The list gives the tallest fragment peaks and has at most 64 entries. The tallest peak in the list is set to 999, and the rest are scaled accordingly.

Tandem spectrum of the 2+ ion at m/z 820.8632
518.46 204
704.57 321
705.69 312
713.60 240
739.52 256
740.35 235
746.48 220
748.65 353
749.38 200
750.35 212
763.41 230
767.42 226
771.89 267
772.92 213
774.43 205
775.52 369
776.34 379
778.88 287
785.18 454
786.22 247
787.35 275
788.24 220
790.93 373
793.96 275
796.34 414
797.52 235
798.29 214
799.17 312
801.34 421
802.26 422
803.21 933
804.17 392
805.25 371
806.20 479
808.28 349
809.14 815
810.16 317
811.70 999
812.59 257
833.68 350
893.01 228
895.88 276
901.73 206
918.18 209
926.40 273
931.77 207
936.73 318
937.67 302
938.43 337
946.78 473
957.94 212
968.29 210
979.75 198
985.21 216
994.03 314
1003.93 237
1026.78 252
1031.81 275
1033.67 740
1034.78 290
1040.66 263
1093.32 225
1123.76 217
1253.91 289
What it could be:
1. SGQDGYSLEWDDLR (confidence 0.99)
Modifications: none
Elemental formula: C70H101N19O27
Monoisotopic mass: 1639.7114 Da
Precursor error: +0.3 ppm
Intensity explained: 14%
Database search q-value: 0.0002
Residues whose order the peaks leave open: S1-D4, G5-Y6, D11-R14
Identified fragments:
- y4, 518.46
- y5, 704.57
- y6, 833.68
- y7, 946.78
- y8, 1033.67
- y10, 1253.91
- b10, 1123.76
- y8 M+1, 1034.78

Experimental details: Taxon: Selaginella moellendorffii. Sample details: run type: fraction series; material: green tissue; extract: native protein extract, size exclusion chromatography; fraction: SEC fraction 04. enzyme=trypsin. The instrument was Orbitrap Fusion Lumos. Fragment tolerance: 0.5 m/z.